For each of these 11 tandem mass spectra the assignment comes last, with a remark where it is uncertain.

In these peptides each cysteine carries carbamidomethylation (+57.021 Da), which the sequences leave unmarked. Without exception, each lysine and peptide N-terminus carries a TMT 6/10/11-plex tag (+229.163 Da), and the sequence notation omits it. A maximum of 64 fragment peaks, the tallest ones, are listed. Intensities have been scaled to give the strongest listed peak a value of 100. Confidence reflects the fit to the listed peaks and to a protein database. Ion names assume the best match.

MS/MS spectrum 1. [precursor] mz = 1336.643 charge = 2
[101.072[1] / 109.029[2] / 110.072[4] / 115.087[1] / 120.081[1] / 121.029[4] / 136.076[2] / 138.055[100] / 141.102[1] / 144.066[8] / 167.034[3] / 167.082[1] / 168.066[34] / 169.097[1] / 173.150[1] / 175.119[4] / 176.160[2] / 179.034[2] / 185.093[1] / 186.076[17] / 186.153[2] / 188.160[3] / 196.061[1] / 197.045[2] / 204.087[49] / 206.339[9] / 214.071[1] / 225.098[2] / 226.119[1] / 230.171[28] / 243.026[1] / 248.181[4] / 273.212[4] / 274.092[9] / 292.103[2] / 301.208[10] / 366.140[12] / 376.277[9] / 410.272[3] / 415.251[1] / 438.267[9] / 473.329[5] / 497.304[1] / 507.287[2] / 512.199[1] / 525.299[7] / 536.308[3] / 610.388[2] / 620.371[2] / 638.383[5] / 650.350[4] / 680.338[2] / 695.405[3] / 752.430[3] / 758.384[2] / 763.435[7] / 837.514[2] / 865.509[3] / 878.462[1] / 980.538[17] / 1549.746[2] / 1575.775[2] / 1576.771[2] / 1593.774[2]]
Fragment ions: no ion series assigned
First choice: no reliable match

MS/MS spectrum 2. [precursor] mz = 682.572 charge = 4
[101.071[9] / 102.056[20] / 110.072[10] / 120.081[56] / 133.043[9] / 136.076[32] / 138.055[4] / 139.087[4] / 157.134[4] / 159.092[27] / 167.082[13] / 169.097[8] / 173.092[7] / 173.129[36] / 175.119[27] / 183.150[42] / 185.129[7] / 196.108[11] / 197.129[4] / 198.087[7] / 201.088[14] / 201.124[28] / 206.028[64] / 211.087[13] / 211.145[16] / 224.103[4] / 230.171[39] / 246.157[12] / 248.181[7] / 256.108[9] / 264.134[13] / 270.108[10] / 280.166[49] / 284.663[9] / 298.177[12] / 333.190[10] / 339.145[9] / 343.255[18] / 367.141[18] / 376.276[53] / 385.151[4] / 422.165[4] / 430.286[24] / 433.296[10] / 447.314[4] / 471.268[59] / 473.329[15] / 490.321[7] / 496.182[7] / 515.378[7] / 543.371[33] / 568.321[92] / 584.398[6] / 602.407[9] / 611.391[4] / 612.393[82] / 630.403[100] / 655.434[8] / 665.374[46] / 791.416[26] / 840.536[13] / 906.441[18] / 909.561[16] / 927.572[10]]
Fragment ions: no ion series assigned
First choice: unidentified

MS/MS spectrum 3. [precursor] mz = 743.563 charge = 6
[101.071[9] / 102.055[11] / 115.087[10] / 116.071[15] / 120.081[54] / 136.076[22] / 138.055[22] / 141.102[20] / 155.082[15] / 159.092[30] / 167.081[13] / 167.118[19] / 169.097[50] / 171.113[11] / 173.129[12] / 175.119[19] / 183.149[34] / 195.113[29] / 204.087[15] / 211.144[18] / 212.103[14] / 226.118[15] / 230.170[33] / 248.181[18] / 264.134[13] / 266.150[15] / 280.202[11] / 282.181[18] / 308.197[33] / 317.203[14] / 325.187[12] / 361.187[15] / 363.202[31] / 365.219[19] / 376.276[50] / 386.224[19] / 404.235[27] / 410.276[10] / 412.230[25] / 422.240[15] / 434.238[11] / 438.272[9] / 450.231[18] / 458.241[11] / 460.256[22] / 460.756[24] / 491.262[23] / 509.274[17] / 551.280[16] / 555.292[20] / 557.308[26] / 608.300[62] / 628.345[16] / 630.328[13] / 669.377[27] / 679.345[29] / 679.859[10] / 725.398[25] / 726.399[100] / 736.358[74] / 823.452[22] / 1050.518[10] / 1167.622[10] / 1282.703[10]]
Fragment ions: no ion series assigned
First choice: not identified

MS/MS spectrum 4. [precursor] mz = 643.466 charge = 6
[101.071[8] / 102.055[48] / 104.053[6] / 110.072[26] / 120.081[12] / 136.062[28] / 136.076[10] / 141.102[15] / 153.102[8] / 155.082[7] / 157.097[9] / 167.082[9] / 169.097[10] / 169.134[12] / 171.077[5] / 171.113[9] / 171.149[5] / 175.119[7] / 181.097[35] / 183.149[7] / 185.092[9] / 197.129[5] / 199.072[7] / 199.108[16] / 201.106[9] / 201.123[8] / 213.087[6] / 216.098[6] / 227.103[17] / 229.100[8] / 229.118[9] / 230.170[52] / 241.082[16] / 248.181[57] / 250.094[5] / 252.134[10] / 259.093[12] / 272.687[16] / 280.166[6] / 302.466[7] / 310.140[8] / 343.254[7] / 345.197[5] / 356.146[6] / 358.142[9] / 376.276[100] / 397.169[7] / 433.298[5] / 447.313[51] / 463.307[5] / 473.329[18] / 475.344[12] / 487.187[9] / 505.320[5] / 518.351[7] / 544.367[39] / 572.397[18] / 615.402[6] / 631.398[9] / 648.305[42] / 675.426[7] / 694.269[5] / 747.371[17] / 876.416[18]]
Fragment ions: no ion series assigned
First choice: no peptide assigned

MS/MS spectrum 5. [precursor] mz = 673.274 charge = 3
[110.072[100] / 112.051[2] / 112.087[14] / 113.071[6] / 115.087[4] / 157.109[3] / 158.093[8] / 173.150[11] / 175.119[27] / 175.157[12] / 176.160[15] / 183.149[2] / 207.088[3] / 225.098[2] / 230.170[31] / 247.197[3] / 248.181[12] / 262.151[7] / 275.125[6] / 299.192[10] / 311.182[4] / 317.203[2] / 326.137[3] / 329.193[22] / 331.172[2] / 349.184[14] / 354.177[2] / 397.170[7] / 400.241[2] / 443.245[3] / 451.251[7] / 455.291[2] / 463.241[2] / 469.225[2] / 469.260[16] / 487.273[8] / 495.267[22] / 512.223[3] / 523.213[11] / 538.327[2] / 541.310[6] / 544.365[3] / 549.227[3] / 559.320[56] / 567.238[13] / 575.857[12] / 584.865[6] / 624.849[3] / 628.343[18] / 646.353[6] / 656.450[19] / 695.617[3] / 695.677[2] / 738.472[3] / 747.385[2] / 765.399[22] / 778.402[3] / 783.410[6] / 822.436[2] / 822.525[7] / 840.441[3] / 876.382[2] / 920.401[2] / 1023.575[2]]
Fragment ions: y1 +R (175.119), y2 +S (262.151), y3 +S (349.184), y5 +PI (559.320), b1 +S[Phospho] (397.170), y1-H2O (157.109), y1-NH3 (158.093), y3-H2O (331.172), y5-H2O (541.310), y6-H3PO4 (628.343), y7-H3PO4 (765.399), b2-H3PO4 (400.241), b3-H3PO4 (567.238), b7-H3PO4 (920.401), internal HH (275.125), internal PAGQ (354.177), immonium H (110.072), immonium R-NH3 (112.087), whole tag (230.170)
First choice: S[Phospho]TS[Phospho]PAGQHHS[Phospho]PISSR (confidence 65%) or ST[Phospho]S[Phospho]PAGQHHS[Phospho]PISSR (confidence 35%)
Positional isomers that this scan does not fully resolve.

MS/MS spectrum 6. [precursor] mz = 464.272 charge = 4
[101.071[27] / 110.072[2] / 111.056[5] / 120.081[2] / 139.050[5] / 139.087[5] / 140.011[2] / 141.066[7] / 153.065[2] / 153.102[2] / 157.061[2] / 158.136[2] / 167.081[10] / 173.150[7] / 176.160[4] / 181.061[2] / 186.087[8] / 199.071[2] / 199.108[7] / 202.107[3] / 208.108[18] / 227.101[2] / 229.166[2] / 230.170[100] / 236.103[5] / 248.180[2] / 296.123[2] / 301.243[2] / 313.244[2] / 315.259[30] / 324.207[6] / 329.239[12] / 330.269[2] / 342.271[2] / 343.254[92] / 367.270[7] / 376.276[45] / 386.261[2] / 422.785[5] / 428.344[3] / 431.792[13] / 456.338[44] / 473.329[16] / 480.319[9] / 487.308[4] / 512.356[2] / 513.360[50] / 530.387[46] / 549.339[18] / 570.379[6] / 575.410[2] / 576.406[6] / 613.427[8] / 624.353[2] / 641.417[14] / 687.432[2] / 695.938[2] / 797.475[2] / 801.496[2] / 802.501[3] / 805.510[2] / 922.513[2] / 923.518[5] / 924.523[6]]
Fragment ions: y1 +K (376.276), y2^2 +K (367.270), y3^2 +E (431.792), y4^2 +P (480.319), b1 +I (343.254), b2 +L (456.338), b3 +G (513.360), b4 +Q (641.417), y3-H2O^2 (422.785), b6-H3PO4 (797.475), a1 (315.259), a2 (428.344), a4 (613.427), internal GQ (186.087), internal PE-CO (199.108), internal PE (227.101), internal EK (487.308), immonium Q (101.071), whole tag (230.170)
First choice: ILGQSS[Phospho]PEKK (confidence 80%) or ILGQS[Phospho]SPEKK (confidence 20%)
Positional isomers that this scan does not fully resolve.

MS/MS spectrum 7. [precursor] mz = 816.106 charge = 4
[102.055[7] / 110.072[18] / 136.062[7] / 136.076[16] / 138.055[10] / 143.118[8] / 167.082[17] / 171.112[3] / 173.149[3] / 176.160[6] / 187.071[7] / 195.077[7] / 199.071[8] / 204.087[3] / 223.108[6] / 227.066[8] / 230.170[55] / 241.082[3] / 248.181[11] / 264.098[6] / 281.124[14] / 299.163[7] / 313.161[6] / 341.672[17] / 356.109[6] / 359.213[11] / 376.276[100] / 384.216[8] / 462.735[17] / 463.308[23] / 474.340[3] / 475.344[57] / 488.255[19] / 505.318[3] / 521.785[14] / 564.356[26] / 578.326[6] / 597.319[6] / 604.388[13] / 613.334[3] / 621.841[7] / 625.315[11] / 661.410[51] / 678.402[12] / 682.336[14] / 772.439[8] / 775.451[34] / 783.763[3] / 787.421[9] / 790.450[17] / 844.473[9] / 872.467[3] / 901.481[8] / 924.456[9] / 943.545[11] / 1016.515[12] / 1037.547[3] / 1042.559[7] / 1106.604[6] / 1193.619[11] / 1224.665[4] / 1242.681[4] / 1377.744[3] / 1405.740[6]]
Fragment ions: no ion series assigned
First choice: unidentified

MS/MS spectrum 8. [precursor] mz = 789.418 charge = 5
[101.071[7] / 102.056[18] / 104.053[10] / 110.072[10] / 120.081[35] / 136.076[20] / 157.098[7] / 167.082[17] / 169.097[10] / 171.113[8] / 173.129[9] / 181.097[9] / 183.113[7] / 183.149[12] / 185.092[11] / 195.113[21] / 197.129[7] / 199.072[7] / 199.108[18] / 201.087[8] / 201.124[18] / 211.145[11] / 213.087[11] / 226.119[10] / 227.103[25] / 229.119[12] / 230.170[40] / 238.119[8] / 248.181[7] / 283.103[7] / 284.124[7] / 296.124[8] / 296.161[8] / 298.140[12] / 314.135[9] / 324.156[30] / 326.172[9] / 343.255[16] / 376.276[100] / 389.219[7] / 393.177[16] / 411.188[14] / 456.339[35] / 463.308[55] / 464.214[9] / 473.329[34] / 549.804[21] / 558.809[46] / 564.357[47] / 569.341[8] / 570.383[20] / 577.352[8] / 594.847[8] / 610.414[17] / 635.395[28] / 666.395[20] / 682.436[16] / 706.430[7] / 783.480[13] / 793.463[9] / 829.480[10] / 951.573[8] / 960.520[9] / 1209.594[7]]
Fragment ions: no ion series assigned
First choice: not identified

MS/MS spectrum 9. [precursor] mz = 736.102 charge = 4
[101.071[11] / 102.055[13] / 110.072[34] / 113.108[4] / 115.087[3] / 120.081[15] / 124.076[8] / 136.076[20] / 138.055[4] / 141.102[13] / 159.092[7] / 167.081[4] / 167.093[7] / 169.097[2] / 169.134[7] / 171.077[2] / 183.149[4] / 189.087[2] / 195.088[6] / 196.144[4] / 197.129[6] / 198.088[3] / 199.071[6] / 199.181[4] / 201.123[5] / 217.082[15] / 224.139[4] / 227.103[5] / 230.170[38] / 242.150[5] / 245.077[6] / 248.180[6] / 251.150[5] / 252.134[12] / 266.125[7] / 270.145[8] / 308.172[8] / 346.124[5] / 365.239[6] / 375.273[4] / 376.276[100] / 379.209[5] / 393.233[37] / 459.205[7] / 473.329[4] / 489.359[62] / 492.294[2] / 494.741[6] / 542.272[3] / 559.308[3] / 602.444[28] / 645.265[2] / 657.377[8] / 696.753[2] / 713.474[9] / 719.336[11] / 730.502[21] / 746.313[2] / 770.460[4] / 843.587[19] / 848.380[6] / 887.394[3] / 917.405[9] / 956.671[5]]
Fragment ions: y1 +K (376.276), y2 +L (489.359), y3 +I (602.444), y4 +Q (730.502), y5 +I (843.587), y6 +L (956.671), b1 +Y (393.233), y4-NH3 (713.474), b3-H3PO4 (559.308), b4-H3PO4 (719.336), b5-H3PO4 (848.380), internal GH-CO (167.093), internal TD-CO (189.087), internal GH (195.088), internal TD-H2O (199.071), internal VT (201.123), internal TD (217.082), internal IQ (242.150), internal DE (245.077), internal HL (251.150), internal AGH (266.125), internal GHL (308.172), internal TDE (346.124), internal AGHL (379.209), internal HLIQ (492.294), immonium Q (101.071), immonium E (102.055), immonium H (110.072), immonium Y (136.076), whole tag (230.170)
First choice: YPS[Phospho]CES[Phospho]VTDEYAGHLIQILK (confidence 70%) or YPS[Phospho]CESVT[Phospho]DEYAGHLIQILK (confidence 20%)
Positional isomers that this scan does not fully resolve.

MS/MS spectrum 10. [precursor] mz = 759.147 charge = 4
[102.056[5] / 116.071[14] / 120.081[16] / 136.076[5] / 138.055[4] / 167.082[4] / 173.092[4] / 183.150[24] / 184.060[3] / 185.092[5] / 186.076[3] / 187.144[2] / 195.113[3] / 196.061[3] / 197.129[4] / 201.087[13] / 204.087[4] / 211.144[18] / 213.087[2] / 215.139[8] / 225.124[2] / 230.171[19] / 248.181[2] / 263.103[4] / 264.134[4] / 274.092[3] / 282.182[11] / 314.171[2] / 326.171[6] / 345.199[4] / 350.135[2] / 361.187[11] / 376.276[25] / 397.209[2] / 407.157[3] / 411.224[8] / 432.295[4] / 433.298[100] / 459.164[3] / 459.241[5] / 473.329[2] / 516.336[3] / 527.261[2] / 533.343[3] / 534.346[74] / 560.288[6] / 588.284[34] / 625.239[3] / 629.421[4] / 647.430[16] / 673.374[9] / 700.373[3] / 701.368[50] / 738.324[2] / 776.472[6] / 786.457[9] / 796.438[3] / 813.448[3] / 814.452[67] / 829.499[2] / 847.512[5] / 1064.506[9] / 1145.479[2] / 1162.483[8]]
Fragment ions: no ion series assigned
First choice: unknown

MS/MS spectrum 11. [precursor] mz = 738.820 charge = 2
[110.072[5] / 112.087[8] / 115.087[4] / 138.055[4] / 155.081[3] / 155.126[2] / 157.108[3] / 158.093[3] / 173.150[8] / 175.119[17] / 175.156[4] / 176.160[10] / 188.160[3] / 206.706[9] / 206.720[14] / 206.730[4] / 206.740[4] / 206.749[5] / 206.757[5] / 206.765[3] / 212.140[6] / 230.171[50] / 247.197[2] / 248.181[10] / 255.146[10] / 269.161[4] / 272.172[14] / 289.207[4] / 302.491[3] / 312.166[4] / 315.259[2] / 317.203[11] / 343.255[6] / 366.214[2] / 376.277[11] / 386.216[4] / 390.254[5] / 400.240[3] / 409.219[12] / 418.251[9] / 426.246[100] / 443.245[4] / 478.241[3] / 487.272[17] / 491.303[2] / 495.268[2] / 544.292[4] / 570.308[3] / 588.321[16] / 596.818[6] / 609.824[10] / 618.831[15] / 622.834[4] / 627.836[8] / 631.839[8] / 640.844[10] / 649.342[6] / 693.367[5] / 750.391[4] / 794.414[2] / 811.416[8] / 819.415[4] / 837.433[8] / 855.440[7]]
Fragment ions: y1 +R (175.119), y2 +P (272.172), y4 +PG (426.246), b1 +S (317.203), b2 +T (418.251), y1-H2O (157.108), y1-NH3 (158.093), y2-NH3 (255.146), y3-NH3 (312.166), y4-NH3 (409.219), y5-H3PO4 (495.268), y7-H3PO4 (693.367), y8-H3PO4 (794.414), b2-H2O (400.240), b3-H3PO4 (487.272), b4-H3PO4 (588.321), a1 (289.207), a2 (390.254), internal PG (155.081), immonium R-NH3 (112.087), whole tag (230.171)
First choice: STS[Phospho]TPTS[Phospho]PGPR (confidence 85%) or STST[Phospho]PTS[Phospho]PGPR (confidence 5%)
Positional isomers that this scan does not fully resolve.
Mods: phosphorylation on S3 and phosphorylation on S7 | Theoretical neutral mass: 1475.6261 Da | Intensity explained: 55%

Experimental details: The sample derives from Homo sapiens. Measured on Q Exactive.